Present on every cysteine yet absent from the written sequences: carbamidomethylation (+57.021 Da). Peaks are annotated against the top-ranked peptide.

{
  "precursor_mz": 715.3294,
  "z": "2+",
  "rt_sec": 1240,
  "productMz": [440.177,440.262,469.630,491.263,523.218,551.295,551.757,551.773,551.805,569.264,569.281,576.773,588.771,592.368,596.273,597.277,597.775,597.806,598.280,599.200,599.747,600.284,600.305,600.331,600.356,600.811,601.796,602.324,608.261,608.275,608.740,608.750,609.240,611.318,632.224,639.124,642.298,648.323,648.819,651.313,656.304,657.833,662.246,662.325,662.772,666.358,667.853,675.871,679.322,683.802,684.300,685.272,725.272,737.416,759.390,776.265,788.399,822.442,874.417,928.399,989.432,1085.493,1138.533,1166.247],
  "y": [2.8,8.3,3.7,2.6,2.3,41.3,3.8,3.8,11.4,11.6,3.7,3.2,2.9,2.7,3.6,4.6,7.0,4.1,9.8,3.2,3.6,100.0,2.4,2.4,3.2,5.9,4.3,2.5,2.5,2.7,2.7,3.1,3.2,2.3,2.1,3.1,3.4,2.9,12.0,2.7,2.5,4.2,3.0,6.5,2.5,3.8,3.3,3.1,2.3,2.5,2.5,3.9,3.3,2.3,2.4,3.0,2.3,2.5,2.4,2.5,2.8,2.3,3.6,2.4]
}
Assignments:
440.262	y4
551.757	y10++
600.284	y11++ +P
596.273	b6
1085.493	y10-NH3
551.295	y11-H3PO4++
642.298	y12-NH3++
Top hit: ETPPNGNLS(+79.97)PAPR, 0.90
Molecular formula: C57H93N18O23P
Calculated mass: 1428.6399 Da
Error: +3.1 ppm
Bonds covered: 4 of 12
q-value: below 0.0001
Source protein: Protein PRRC2A (PRRC2A, P48634)
Location: 996-1008
Protein's organism: Homo sapiens
Neutral mass: 1428.644 Da

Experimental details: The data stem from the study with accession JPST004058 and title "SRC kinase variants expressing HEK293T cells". Material from Homo sapiens was analysed. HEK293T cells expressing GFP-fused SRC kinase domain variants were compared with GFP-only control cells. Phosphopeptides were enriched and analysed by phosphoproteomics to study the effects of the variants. The protease here was trypsin.